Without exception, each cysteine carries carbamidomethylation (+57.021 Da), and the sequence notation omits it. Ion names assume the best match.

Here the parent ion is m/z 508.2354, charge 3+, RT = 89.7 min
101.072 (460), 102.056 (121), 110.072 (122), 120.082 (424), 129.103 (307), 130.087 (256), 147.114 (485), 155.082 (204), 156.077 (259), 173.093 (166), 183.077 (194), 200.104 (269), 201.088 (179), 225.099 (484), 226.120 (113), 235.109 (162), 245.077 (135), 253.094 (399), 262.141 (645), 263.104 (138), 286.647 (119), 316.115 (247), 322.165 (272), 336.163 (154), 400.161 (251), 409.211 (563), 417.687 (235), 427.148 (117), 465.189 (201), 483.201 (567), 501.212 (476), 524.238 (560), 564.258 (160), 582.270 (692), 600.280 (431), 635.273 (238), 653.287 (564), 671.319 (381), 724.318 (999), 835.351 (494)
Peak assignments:
147.11 y1+ +K
262.14 y2+ +D
409.21 y3+ +F
524.24 y4+ +D
653.29 y5+ +E
724.32 y6+ +A
253.09 b2+ +N(deam)H
400.16 b3+ +F
501.21 b4+ +T
600.28 b5+ +V
671.32 b6+ +A
336.16 b6++
129.10 y1-H2O+
130.09 y1-NH3+
635.27 y5-H2O+
835.35 y7-NH3+
417.69 y7-H2O++
483.20 b4-H2O+
582.27 b5-H2O+
225.10 a2+
173.09 internal AE-CO
183.08 internal AE-H2O
200.10 internal AQ
201.09 internal AE
235.11 internal DF-CO
245.08 internal ED
263.10 internal DF
316.12 internal AED
101.07 immonium Q
102.06 immonium E
110.07 immonium H
120.08 immonium F
Match: N(deam)HFTVAQAEDFDK (prob. 0.99)
Modifications: deamidation on N1
Theoretical neutral mass: 1521.6736 Da
Precursor error: +7.1 ppm
Intensity explained: 89%
Bonds covered: 11 of 12
Species: Homo sapiens
Stretches of unproven order: N1-H2

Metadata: The analysed material came from Homo sapiens. Cleavage enzyme: trypsin. Dissociation method: HCD.